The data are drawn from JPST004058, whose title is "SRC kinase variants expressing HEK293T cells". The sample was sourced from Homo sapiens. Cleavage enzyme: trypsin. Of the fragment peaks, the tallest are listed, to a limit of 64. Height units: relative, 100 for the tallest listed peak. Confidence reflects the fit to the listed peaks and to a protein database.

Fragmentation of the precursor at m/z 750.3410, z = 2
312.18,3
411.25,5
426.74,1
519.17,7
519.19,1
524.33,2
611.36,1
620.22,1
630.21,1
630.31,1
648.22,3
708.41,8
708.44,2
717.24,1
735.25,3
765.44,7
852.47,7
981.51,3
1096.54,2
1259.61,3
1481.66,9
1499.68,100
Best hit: [-17.0265]-QEYDESGPSIVHR
Estimated confidence: 99%
PTMs: cyclisation to pyroglutamate on the N-terminus | Chemical formula: C64H94N18O24 | Calculated monoisotopic mass: 1498.6688 Da | Precursor mass error: -0.9 ppm | Bond coverage: 10 of 12 | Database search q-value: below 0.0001 | Observed mass: 1498.667 Da | Stretches of unproven order: Q1-E2, H12-R13
Annotated peaks: 312.18 -> y2 | 411.25 -> y3 | 426.74 -> y8^2 | 519.17 -> b4 | 524.33 -> y4 | 611.36 -> y5 | 620.22 -> a5 | 630.21 -> b5-H2O | 630.31 -> y11^2 | 648.22 -> b5 | 708.41 -> y6 | 717.24 -> b6-H2O | 735.25 -> b6 | 765.44 -> y7 | 852.47 -> y8 | 981.51 -> y9 | 1096.54 -> y10 | 1259.61 -> y11 | 1499.68 -> prec